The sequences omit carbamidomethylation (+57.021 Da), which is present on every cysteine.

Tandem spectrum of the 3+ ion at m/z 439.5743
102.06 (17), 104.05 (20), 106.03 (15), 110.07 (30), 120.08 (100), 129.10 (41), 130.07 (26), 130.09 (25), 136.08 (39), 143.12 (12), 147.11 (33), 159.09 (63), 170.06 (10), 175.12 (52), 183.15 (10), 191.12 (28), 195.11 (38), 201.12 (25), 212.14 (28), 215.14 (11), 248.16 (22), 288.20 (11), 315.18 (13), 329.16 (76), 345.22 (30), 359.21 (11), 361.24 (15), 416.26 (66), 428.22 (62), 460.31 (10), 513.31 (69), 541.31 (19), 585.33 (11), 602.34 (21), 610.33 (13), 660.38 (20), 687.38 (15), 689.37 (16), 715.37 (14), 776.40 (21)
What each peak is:
175.12,y(1)+
288.20,y(2)+
345.22,y(3)+
416.26,y(4)+
602.34,y(5)+
689.37,y(6)+
776.40,y(7)+
329.16,b(3)+
428.22,b(4)+
541.31,b(5)+
715.37,b(7)+
610.33,b(6)-H2O+
513.31,a(5)+
687.38,a(7)+
201.12,internal LS
159.09,immonium W
Proposed peptide: RGDVLSSWAGIR (confident)
Formula: C57H93N19O17 | Precursor error: +1.1 ppm | Explained intensity: 50% | Cleavages seen: 9 of 11 | Order taken from the database: R1-D3

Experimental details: Sample source (organism): Schistosoma mansoni. Conditions of this sample: material: male head; time: adult, 45 days after mouse infection; sex: male. Cleavage enzyme: trypsin.